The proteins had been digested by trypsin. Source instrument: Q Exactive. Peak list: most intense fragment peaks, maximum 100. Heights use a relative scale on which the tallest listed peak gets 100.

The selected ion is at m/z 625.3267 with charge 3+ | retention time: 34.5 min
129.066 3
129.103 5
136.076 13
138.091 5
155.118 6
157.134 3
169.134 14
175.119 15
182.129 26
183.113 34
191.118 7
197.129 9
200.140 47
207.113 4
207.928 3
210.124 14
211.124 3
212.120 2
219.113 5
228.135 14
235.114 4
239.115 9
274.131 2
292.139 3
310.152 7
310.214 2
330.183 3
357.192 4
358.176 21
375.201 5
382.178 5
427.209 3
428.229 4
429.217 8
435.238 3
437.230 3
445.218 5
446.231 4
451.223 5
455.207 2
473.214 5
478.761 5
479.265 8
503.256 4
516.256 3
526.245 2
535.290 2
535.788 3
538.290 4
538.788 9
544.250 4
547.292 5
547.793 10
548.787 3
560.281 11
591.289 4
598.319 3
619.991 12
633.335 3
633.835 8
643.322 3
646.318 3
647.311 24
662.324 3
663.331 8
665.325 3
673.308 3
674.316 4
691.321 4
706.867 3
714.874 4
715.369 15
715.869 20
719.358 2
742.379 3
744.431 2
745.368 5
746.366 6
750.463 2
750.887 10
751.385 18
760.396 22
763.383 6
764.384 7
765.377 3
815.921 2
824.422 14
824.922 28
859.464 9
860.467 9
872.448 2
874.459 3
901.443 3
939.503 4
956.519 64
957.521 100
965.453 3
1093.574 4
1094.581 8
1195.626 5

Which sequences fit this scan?
QVFAYATHPVLSGGAAER (firm)

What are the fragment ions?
[(175.119, "y1"), (503.256, "y5"), (560.281, "y6"), (647.311, "y7"), (760.396, "y8"), (859.464, "y9"), (956.519, "y10"), (478.761, "y10²⁺"), (1093.574, "y11"), (547.292, "y11²⁺"), (633.335, "y13²⁺"), (228.135, "b2"), (375.201, "b3"), (714.874, "b14²⁺"), (742.379, "y8-H2O"), (538.290, "y11-H2O²⁺"), (210.124, "b2-H2O"), (357.192, "b3-H2O"), (358.176, "b3-NH3"), (428.229, "b4-H2O"), (429.217, "b4-NH3"), (591.289, "b5-H2O"), (763.383, "b7-H2O"), (548.787, "b10-H2O²⁺"), (200.140, "a2"), (292.139, "int. ATH-H2O"), (310.152, "int. ATH"), (310.214, "int. PVL"), (382.178, "int. FAY"), (435.238, "int. THPV"), (473.214, "int. YATH"), (136.076, "Y immonium"), (860.467, "y9 M+1")]

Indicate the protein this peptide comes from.
Ribose-phosphate pyrophosphokinase (prs, A0AA89CLQ3, Burkholderia cepacia), residues 247 to 264; the same sequence is also encoded elsewhere (other genes: 1).

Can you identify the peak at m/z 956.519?
The signal at m/z 956.519 corresponds to y10, namely the last 10 residues (PVLSGGAAER), charge 1+.

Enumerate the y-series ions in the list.
y1, y5, y6, y7, y8, y9, y10, y11 and y13.

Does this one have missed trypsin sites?
Count: 0.